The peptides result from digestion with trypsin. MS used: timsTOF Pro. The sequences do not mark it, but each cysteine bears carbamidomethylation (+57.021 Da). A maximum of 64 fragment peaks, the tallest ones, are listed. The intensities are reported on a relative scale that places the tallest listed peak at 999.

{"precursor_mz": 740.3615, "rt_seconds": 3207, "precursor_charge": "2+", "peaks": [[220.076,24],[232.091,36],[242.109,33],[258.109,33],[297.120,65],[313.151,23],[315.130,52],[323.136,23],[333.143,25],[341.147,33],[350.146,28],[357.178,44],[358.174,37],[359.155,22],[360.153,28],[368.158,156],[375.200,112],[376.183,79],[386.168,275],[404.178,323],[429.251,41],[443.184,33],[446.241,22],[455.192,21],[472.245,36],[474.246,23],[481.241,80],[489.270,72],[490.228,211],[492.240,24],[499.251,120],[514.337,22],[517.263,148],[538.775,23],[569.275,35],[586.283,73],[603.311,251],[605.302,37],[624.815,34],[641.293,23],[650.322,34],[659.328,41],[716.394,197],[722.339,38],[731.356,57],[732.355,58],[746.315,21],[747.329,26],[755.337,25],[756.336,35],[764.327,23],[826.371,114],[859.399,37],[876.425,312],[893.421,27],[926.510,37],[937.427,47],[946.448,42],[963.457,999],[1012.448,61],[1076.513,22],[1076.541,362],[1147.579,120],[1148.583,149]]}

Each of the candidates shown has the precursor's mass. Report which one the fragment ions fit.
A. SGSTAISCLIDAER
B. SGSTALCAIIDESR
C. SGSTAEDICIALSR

A. In terms of matched b and y ions, the counts are 15 for A, 9 for B and 8 for C.

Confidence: firm, 99%
Identified fragments: 232.09 [b3], 315.13 [b4-H2O], 333.14 [b4], 358.17 [y3-NH3], 375.20 [y3], 376.18 [a5], 386.17 [b5-H2O], 404.18 [b5], 489.27 [a6], 490.23 [y4], 499.25 [b6-H2O], 517.26 [b6], 538.78 [y9^2], 586.28 [b7-H2O], 603.31 [y5], 624.82 [y11^2], 659.33 [y12-H2O^2], 716.39 [y6], 731.36 [precursor-H2O^2], 746.32 [b8-H2O], 764.33 [b8], 859.40 [b9-H2O], 876.43 [y7], 963.46 [y8], 1076.54 [y9], 1147.58 [y10], 1148.58 [y10 iso1]
Another precursor seems to contribute: IDQLWANYTDSR, 2+, precursor 741.36. Ions: 357.18 [b3], 641.29 [y5], 755.34 [y6], 826.37 [y7], 1012.45 [y8]